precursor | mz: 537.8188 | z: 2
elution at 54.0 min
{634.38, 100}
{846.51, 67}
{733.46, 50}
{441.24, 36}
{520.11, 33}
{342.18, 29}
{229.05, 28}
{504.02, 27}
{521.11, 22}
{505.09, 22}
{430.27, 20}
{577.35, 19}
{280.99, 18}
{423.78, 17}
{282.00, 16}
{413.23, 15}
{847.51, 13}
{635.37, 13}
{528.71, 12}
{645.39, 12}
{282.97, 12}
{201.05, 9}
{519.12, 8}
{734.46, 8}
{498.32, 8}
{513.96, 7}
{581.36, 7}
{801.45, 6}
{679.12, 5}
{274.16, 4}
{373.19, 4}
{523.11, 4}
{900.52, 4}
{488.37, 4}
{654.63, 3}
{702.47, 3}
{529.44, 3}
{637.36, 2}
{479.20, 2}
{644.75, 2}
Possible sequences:
1. VELVGFGVVR	firm
Modifications: none | Formula: C50H83N13O13 | Calculated mass: 1073.6233 Da | Matched intensity: 71% | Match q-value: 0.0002 | Residues whose order the peaks leave open: none
Peak identities: 274.16 y(2) | 373.19 y(3) | 430.27 y(4) | 577.35 y(5) | 634.38 y(6) | 733.46 y(7) | 846.51 y(8) | 423.78 y(8) 2+ | 488.37 y(9) 2+ | 229.05 b(2) | 342.18 b(3) | 441.24 b(4) | 498.32 b(5) | 645.39 b(6) | 702.47 b(7) | 801.45 b(8) | 900.52 b(9) | 201.05 a(2) | 413.23 a(4) or y(4)-NH3 | 528.71 parent-H2O 2+ | 635.37 y(6) isotope | 734.46 y(7) isotope | 847.51 y(8) isotope

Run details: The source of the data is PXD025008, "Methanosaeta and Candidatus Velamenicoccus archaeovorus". Experimental condition: run type: fraction series; organism: Methanosaeta and Candidatus Velamenicoccus archaeovorus (enrichment culture); material: cells; medium: methanogenic medium with limonene as carbon source; extract: 10 000 S pellet (10kS cells); fraction: gel slice 01. Peptides were produced with trypsin as the protease. The instrument was LTQ Orbitrap Velos, and the fragmentation method was CID. Fragment m/z values are accurate only to about 0.5.